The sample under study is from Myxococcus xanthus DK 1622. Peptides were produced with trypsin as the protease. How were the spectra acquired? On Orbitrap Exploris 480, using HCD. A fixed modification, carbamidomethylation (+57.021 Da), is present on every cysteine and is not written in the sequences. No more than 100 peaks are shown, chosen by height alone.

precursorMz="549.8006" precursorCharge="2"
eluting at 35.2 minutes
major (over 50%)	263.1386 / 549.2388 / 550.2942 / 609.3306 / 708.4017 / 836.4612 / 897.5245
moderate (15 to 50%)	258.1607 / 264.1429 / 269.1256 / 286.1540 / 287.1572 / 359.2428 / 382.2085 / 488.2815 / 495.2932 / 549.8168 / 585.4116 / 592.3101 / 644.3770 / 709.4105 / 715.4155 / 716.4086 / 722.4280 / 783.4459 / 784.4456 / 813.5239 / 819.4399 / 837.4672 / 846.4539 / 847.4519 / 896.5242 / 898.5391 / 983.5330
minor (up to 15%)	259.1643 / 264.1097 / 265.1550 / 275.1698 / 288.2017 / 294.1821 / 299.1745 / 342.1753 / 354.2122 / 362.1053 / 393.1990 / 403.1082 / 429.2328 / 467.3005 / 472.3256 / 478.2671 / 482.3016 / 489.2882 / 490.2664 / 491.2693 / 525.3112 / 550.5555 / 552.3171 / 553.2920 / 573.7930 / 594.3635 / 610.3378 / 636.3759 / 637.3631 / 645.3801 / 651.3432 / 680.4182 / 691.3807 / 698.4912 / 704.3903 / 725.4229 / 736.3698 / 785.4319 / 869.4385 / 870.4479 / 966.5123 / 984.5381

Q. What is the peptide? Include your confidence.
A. NPGIIGGVQFP
Confidence in the match: 99%

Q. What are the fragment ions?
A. y2 263.14 | b9 836.46 | b8 708.40 | b7 609.33 | b4 382.21 | y2 iso1 264.14 | b7-NH3 592.31 | b5 495.29 | b3 269.13 | b9-NH3 819.44 | b8 iso1 709.41 | b9 iso1 837.47 | b10 983.53 | b8-NH3 691.38 | y4 490.27 | b7 iso1 610.34 | b10-NH3 966.51 | b10 iso1 984.54 | b6 552.32 | int. GGVQ 342.18 | a4 354.21 | a5 467.30 | b5-NH3 478.27

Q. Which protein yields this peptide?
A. Peptidase, M4 (Thermolysin) family (MXAN_2754, Q1D8Q2), residues 95 to 105.

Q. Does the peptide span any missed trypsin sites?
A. None present.

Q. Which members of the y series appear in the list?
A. y2 and y4.